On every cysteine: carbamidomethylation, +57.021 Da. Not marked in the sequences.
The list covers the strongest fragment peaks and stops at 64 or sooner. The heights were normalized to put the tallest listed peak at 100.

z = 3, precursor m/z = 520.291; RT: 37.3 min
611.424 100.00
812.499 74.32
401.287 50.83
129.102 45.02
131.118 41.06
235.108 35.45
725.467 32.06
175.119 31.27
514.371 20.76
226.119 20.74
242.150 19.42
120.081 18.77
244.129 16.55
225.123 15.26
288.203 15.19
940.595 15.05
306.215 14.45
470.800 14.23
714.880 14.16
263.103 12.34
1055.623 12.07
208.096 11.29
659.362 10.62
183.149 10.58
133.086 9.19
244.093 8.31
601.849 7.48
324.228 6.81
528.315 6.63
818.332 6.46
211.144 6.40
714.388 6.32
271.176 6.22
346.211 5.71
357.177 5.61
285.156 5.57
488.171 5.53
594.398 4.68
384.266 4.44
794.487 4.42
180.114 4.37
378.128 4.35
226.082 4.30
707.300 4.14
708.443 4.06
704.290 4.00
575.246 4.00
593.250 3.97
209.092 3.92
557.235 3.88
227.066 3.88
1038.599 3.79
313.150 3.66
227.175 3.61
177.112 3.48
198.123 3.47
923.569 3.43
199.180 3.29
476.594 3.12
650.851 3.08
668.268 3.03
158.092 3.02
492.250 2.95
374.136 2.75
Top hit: LQDFDKSNPILLR
Confidence: 99%
Modified residues: none; Molecular formula: C70H115N19O21; Matched intensity: 74%; Backbone bonds with an ion: 11 of 12; Precursor neutral mass: 1557.851 Da; Residues whose order the peaks leave open: L1-Q2
Labelled peaks: 175.119 = y1, 288.203 = y2, 401.287 = y3, 514.371 = y4, 611.424 = y5, 306.215 = y5++, 725.467 = y6, 812.499 = y7, 940.595 = y8, 470.800 = y8++, 1055.623 = y9, 528.315 = y9++, 601.849 = y10++, 659.362 = y11++, 242.150 = b2, 357.177 = b3, 158.092 = y1-NH3, 271.176 = y2-NH3, 594.398 = y5-NH3, 708.443 = y6-NH3, 794.487 = y7-H2O, 923.569 = y8-NH3, 1038.599 = y9-NH3, 650.851 = y11-NH3++, 714.388 = y12-H2O++, 714.880 = y12-NH3++, 225.123 = b2-NH3, 183.149 = internal PI-CO, 199.180 = internal IL-CO, 211.144 = internal PI, 227.175 = internal IL, 235.108 = internal DF-CO, 244.093 = internal QD, 244.129 = internal DK, 263.103 = internal DF, 324.228 = internal PIL, 378.128 = internal DFD, 120.081 = imm F

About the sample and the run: The sample: run type: standard. Peptide fragmentation: HCD. Material: synthetic peptides.